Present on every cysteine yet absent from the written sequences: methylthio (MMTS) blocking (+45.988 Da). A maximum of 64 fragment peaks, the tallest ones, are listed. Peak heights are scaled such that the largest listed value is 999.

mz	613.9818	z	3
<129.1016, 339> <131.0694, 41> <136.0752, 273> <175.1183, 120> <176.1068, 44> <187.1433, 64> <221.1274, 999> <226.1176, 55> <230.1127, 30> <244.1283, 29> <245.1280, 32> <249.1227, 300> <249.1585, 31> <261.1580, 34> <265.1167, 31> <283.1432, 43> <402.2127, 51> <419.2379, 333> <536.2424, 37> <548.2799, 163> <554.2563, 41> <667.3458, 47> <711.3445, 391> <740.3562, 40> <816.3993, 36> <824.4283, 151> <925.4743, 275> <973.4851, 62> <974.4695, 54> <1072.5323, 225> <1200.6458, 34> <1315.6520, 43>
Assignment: TFIYDKFTLYEPFR (99%)
Formula: C91H126N18O23
Calculated monoisotopic mass: 1838.9243 Da
Share of listed intensity explained: 79%
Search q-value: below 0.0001
Order taken from the database: T1-F2, I3-Y4, P12-F13
What each peak is: imm(Y) 136.0752 | y1 175.1183 | a2 221.1274 | internal-DK 244.1283 | internal-PF 245.1280 | b2 249.1227 | internal-FI 261.1580 | y3-NH3 402.2127 | y3 419.2379 | y4 548.2799 | internal-YDKF 554.2563 | y5 711.3445 | y6 824.4283 | y7 925.4743 | y8 1072.5323 | y9 1200.6458 | y10 1315.6520

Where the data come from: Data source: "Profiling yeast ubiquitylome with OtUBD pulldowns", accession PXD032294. The sample comes from Saccharomyces cerevisiae. Digestion protease: trypsin. Acquisition was done on Q Exactive.